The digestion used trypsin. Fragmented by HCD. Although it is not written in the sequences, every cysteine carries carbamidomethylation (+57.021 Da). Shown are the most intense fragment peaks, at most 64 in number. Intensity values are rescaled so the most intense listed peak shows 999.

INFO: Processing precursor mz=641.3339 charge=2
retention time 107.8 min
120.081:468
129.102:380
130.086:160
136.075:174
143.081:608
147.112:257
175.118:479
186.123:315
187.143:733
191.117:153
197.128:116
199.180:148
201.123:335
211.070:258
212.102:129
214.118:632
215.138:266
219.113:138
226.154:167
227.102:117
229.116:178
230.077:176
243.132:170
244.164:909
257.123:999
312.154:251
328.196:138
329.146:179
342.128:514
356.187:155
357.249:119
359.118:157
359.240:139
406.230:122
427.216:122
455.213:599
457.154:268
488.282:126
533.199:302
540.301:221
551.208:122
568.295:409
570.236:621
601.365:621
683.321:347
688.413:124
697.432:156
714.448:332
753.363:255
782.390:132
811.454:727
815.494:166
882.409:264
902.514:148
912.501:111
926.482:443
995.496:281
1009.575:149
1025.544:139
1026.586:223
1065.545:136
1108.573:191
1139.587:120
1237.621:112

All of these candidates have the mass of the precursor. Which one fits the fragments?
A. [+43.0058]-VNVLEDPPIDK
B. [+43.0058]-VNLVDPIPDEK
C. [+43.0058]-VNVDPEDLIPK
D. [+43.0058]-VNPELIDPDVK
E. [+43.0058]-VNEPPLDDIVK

Final answer: C, [+43.0058]-VNVDPEDLIPK.

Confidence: almost certain, 99%
Peak annotations: {"129.102": "y1-H2O", "130.086": "y1-NH3", "143.081": "b1", "147.112": "y1", "226.154": "y2-H2O", "244.164": "y2", "257.123": "b2", "312.154": "internal-VDP", "328.196": "a3", "329.146": "internal-NVD", "342.128": "internal-DPE", "356.187": "b3", "357.249": "y3", "406.230": "y7++", "455.213": "internal-PEDL", "457.154": "internal-DPED", "568.295": "internal-PEDLI", "811.454": "y7", "926.482": "y8", "1025.544": "y9", "1139.587": "y10"}